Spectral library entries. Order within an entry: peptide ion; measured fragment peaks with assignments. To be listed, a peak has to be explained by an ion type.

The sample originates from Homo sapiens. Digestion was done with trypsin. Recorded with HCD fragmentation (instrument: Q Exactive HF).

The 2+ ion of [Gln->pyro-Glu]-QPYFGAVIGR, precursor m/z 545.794
84.0454	3 a1
86.0973	63 imm(L/I)
101.0717	2 imm(Q)
120.0815	59 imm(F)
136.0764	100 imm(Y)
143.1194	3 int(AV-CO)
158.0941	3 y1-NH3
171.1136	5 int(AV)
175.1194	11 y1
177.1037	5 int(FG-CO)
181.0979	14 a2
205.0998	5 int(FG)
209.0935	21 b2
215.1101	2 y2-NH3
228.1362	4 int(GAV)
232.1411	24 y2
276.1357	3 int(FGA)
328.2012	5 y3-NH3
344.1589	10 a3
345.2300	23 y3
372.1584	8 b3
444.2970	26 y4
491.2336	7 a4
515.3312	16 y5
519.2305	6 b4
548.2539	2 a5
572.3538	99 y6
576.2461	17 b5
647.2843	3 b6
719.4213	25 y7
882.4979	17 y8
Confidence in the match: 99%